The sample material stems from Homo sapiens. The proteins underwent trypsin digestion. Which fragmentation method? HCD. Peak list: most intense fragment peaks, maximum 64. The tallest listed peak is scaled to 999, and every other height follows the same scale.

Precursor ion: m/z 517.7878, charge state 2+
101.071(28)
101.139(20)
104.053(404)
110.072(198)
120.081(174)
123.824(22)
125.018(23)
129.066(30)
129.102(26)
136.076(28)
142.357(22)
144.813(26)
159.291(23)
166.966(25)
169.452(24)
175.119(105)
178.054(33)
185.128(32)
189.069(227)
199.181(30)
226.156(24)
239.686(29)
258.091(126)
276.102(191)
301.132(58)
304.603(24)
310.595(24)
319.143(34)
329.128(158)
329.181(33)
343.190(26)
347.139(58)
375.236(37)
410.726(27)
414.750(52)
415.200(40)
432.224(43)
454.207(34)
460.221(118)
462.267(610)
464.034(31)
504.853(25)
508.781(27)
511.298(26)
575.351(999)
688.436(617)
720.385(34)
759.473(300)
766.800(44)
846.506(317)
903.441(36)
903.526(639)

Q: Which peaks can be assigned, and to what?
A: 175.119 = y(1) +R, 375.236 = y(3) +LS, 462.267 = y(4) +S, 575.351 = y(5) +L, 688.436 = y(6) +L, 759.473 = y(7) +A, 846.506 = y(8) +S, 903.526 = y(9) +G, 189.069 = b(2) +MG, 276.102 = b(3) +S, 347.139 = b(4) +A, 460.221 = b(5) +L, 414.750 = y(8)-18(2+), 258.091 = b(3)-18, 329.128 = b(4)-18, 319.143 = a(4), 508.781 = parent-18(2+), 185.128 = AL internal, 329.181 = GSAL internal, 104.053 = M immonium

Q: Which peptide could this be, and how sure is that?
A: MGSALLSLSR - 99%

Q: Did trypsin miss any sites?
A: No site was missed.

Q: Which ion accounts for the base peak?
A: The peak at m/z 575.351 is y(5): the last 5 residues (LSLSR), charge 1+.